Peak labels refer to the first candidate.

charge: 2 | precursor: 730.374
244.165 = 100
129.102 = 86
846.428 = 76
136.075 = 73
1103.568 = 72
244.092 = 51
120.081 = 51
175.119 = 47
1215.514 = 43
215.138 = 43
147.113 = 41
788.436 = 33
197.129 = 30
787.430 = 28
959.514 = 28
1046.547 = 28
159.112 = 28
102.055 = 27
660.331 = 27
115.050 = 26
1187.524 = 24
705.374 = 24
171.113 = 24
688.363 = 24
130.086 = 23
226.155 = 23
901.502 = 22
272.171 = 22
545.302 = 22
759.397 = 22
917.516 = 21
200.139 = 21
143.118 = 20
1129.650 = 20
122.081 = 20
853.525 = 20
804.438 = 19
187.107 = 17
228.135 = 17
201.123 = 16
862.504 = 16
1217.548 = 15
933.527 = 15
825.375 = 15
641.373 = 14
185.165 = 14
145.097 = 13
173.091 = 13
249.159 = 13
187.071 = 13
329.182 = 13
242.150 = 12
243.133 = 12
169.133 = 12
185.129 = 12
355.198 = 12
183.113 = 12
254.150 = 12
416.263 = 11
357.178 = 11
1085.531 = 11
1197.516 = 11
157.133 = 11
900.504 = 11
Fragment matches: 175.119 = y1 +R, 416.263 = y4 +AVA, 545.302 = y5 +E, 660.331 = y6 +D, 759.397 = y7 +V, 846.428 = y8 +S, 959.514 = y9 +L, 1046.547 = y10 +S, 1103.568 = y11 +G, 115.050 = b2 +GG, 244.092 = b3 +E, 357.178 = b4 +L, 329.182 = a4, 242.150 = AVA internal, 102.055 = imm E
Peptide call: GGELGSLSVDEAVAR
Chance of being right: 99%
Modifications: none
Intensity explained: 28%
Backbone bonds with an ion: 11 of 14
Precursor neutral mass: 1458.733 Da

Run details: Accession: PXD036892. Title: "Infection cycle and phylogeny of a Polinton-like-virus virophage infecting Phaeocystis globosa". The study isolates and characterises a virophage (PgVV-14T) that co-infects the alga Phaeocystis globosa together with the giant virus PgV-14T. Proteomics was done on purified viral particles, a virophage-only lysate, and infected versus control cells at early, middle and late infection (4, 6 and 8 h). Recorded for this sample: method: Q Exactive HF. The protease used was trypsin. Fragmentation | HCD.